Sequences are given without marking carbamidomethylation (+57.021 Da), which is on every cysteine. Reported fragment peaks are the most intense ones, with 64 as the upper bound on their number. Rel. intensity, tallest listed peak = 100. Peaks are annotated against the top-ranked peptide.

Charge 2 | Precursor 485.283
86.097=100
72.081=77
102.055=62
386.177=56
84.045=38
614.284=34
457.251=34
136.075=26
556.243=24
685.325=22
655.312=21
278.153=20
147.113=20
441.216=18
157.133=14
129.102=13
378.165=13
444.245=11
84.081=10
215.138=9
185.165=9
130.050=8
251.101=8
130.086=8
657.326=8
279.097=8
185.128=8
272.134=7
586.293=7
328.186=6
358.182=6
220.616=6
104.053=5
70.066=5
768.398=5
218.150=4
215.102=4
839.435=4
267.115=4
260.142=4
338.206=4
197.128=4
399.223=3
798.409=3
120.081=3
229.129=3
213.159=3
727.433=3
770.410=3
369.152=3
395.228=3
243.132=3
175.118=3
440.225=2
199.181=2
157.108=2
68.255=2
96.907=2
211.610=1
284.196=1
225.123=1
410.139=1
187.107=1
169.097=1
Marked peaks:
86.10,L/I immonium
102.06,a1+
84.05,E-H2O immonium
147.11,y1+
129.10,y1-H2O+
444.25,y4+
84.08,K-NH3 immonium
215.14,a2+
130.09,y1-NH3+
70.07,P immonium
218.15,y2+
338.21,b3-H2O+
727.43,y7+
395.23,b4-H2O+
243.13,b2+
284.20,LLG internal
225.12,b2-H2O+
Sequences that fit:
  ELLGLPEAK [fairly confident, 95%]
Chemical formula: C44H76N10O14
Cleavages seen: 4 of 8
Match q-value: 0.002
Order not shown by the fragments: E1-L2, L3-L5, P6-E7
Further peaks fit a co-eluting peptide: RDNVEALVDYMK/3 at m/z 484.91, with b2+ 272.13, y2+ 278.15, b3+ 386.18, y3+ 441.22, y4+ 556.24, b5+ 614.28, y5+ 655.31, b6+ 685.33, y6+ 768.40, b7+ 798.41, y7+ 839.44

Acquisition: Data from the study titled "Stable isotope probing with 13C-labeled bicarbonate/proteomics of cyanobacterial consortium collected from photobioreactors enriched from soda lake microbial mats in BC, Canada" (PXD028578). The sample: organism: cyanobacterial consortium (Candidatus Phormidium alkaliphilum with heterotrophic bacteria); material: cell pellet; treatment: 13C-bicarbonate (2% 13C); setting: stirred photobioreactor, 16:8 h light:dark. Protein digestion was performed with trypsin. The measurements used Q Exactive as the mass spectrometer and HCD for fragmentation.